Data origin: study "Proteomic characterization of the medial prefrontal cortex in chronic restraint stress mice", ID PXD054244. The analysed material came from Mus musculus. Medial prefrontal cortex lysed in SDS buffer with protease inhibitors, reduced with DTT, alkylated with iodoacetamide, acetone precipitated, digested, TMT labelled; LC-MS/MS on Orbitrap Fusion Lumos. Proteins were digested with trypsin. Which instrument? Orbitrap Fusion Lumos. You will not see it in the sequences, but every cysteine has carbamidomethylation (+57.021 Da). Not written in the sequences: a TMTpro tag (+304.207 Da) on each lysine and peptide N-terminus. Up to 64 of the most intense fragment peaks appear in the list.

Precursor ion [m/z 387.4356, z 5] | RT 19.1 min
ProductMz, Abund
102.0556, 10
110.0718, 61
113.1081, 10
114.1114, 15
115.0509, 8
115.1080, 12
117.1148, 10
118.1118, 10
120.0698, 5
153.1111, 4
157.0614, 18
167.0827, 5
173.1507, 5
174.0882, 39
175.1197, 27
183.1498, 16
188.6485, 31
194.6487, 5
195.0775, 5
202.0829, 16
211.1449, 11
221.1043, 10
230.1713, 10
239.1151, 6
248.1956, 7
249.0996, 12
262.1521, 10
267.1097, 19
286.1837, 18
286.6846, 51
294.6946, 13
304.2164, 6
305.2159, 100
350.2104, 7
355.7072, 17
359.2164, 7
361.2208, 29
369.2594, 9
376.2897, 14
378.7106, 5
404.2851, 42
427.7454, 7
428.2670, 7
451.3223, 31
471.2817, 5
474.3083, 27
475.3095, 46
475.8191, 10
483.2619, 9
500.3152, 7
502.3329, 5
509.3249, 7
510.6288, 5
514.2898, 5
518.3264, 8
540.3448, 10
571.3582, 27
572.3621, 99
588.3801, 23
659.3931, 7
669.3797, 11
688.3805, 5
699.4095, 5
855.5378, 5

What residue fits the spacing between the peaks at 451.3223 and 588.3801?
It works out to 137.0578, which fits histidine (H) (residue mass 137.0589).

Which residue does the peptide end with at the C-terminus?
K, lysine.

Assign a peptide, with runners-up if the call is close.
- VNKEHEHK 99%

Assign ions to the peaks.
y1 451.3223
y2 588.3801
y2^2 294.6946
y3^2 359.2164
y4^2 427.7454
y7^3 510.6288
b1 404.2851
b2 518.3264
b3^2 475.8191
b4^2 540.3448
y2-17 571.3582
y2-17^2 286.1837
y3-18 699.4095
y3-18^2 350.2104
y5-18^2 483.2619
b2-18 500.3152
a1 376.2897
imm E 102.0556
imm H 110.0718
intact tag 305.2159

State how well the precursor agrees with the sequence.
We calculate m/z 387.4345, so the error is +2.8 ppm.

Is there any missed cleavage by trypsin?
1 in total, after K3.

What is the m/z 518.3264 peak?
The peak at m/z 518.3264 is assigned to b2, which represents the first 2 residues (VN), charge 1+.